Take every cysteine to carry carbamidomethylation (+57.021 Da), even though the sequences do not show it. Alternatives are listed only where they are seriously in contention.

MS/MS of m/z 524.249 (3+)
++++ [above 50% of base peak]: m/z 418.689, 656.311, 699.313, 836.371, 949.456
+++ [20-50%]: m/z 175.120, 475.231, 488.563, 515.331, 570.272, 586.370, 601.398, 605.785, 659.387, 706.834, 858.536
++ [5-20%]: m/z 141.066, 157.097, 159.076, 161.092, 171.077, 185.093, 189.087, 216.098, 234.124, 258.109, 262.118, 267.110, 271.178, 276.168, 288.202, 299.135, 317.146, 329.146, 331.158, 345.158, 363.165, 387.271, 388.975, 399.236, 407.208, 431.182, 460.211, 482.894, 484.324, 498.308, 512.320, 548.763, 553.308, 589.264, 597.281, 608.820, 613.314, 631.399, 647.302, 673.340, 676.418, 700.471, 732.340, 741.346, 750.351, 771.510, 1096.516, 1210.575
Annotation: y6 (836.371); y5 (699.313); y10++ (656.311); y6++ (418.689); y7 (949.456); y4 (570.272); y11++ (706.834); y7++ (475.231); y1 (175.120); y9++ (605.785); y8 (1096.516); internal ST-CO (161.092); internal TN (216.098); y8++ (548.763); y12++ (750.351); b2 (159.076); internal NF (262.118); internal TNF (363.165); internal NF-CO (234.124); y3 (407.208); internal ST (189.087); internal TTN-H2O (299.135); internal TTN (317.146); y10-H2O++ (647.302); y9 (1210.575); y2 (276.168); internal HE (267.110); y12-H2O++ (741.346); internal ST-H2O (171.077); internal TNF-H2O (345.158); b2-H2O (141.066)
Assignment: ASTTNFLHEYMTR
ID confidence: 0.99
Alternatives: -
PTMs: none; Calculated monoisotopic mass: 1569.7246 Da; Bonds covered: 12 of 12; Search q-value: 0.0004; Observed mass: 1569.725 Da; Residues the ladder does not order: none
Probable second peptide in the scan: RELIFKEDGQEYAQVLR/4 at m/z 524.28, with y2 (288.202); y3 (387.271); b3 (399.236); b4 (512.320); y4 (515.331); y5 (586.370); b5 (659.387)

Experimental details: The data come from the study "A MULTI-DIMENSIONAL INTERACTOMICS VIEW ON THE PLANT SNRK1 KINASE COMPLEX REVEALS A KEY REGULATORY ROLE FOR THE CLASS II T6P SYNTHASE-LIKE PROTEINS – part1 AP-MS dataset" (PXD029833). Species of origin: Arabidopsis thaliana. Protease used: trypsin.